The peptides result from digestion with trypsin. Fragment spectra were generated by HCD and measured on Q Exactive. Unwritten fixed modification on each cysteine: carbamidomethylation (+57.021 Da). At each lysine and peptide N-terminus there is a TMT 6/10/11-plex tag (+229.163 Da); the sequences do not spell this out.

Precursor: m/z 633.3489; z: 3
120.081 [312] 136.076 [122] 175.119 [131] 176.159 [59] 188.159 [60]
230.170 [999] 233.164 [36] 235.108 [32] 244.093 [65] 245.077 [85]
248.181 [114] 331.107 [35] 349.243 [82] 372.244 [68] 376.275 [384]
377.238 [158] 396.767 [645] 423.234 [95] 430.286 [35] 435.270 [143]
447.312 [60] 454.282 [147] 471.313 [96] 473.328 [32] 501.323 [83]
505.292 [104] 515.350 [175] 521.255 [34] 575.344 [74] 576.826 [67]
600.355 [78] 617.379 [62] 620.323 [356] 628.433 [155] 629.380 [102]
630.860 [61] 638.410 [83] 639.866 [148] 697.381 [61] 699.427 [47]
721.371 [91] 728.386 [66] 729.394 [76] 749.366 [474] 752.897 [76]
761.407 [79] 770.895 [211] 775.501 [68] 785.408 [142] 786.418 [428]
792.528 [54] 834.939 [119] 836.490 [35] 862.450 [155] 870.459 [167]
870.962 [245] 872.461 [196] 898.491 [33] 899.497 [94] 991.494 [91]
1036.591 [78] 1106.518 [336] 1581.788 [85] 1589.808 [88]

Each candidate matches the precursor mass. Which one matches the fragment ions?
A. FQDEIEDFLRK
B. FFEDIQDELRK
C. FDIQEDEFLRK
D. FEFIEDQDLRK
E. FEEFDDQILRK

Option A: FQDEIEDFLRK.

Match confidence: almost certain
What each peak is: 120.081 = Imm-F, 230.170 = intact tag, 244.093 = QD internal, 245.077 = DE internal, 349.243 = a1, 376.275 = y1, 377.238 = b1, 396.767 = y4(2+), 454.282 = y5(2+), 505.292 = b2, 515.350 = y2-17, 575.344 = y7(2+), 620.323 = b3, 628.433 = y3-17, 630.860 = y8-18(2+), 639.866 = y8(2+), 697.381 = y9(2+), 721.371 = a4, 749.366 = b4, 761.407 = y10(2+), 775.501 = y4-17, 792.528 = y4, 862.450 = b5, 991.494 = b6, 1036.591 = y6, 1106.518 = b7